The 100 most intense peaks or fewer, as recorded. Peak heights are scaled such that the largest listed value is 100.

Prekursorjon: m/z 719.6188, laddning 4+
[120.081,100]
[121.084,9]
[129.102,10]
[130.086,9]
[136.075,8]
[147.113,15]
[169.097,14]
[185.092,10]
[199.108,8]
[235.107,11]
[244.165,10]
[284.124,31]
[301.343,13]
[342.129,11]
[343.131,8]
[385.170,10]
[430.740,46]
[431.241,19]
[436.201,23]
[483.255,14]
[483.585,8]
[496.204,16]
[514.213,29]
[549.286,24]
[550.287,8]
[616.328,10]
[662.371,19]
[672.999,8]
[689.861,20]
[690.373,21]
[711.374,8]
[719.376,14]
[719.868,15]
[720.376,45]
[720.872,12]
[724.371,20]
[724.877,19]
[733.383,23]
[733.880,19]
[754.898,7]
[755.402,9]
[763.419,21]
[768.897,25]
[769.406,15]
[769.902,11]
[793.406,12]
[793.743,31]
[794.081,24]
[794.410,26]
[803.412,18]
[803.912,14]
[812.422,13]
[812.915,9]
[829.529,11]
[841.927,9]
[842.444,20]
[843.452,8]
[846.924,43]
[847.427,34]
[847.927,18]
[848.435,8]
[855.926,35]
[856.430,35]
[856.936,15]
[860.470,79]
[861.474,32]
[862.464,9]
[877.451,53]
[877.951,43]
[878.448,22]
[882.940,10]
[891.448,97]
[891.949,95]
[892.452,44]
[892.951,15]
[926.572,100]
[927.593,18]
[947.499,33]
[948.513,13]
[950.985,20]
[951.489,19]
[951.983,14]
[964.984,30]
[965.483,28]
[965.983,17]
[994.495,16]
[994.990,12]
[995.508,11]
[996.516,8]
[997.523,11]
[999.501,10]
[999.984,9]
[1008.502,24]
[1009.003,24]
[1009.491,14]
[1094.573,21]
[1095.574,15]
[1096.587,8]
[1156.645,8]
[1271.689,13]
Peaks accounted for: y1 at 147.113, y4 at 436.201, y5 at 549.286, y6 at 662.371, y7 at 763.419, y8 at 860.470, y8^2 at 430.740, y9 at 947.499, y10 at 1094.573, b11^2 at 616.328, b12^2 at 689.861, b13^2 at 733.383, b14^2 at 768.897, b15^2 at 812.422, b16^2 at 855.926, b17^2 at 891.448, b18^2 at 964.984, b19^2 at 1008.502, y1-18 at 129.102, y1-17 at 130.086, y8-18 at 842.444, b7-17 at 711.374, b13-18^2 at 724.371, b15-18^2 at 803.412, b16-18^2 at 846.924, b17-17^2 at 882.940, b19-18^2 at 999.501, b19-17^2 at 999.984, int(SP) at 185.092, int(PT) at 199.108, int(FS) at 235.107, immonium F at 120.081, immonium Y at 136.075, immonium F+i at 121.084, y8^2+i at 431.241, y5+i at 550.287, b13-18^2+i at 724.877, b13^2+i at 733.880, b15-18^2+i at 803.912, y8-18+i at 843.452, b16-18^2+i at 847.427, b16-18^2+2i at 847.927, b16-18^2+3i at 848.435, b16^2+i at 856.430, b16^2+2i at 856.936, y8+i at 861.474, b17^2+i at 891.949, b17^2+2i at 892.452, b17^2+3i at 892.951, b18^2+i at 965.483, b18^2+2i at 965.983, b19^2+i at 1009.003, y10+i at 1095.574, y10+2i at 1096.587
Proposed peptide: NLTRATARSPYFSASSAFSPTILSSDK
Match confidence: 99%
PTMs: none; Molecular formula: C126H199N35O42; Calculated monoisotopic mass: 2874.4512 Da; Precursor mass error: -1.8 ppm; Matched intensity: 61%; Bonds covered: 14 of 26; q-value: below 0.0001; Organism: Mus musculus; Order not fixed by the main ion series: N1-Y11, S24-D26

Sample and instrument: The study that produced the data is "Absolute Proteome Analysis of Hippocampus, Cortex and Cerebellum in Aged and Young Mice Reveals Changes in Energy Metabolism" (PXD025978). Material from Mus musculus was analysed. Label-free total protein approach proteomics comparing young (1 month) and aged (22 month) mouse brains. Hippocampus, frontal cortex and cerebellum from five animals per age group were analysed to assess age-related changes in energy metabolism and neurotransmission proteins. Sample conditions: strain: C57BL/10J; extract: SDS lysate, MED FASP LysC and trypsin digest. enzyme=trypsin. Acquisition details: instrument Q Exactive HF, fragmentation HCD.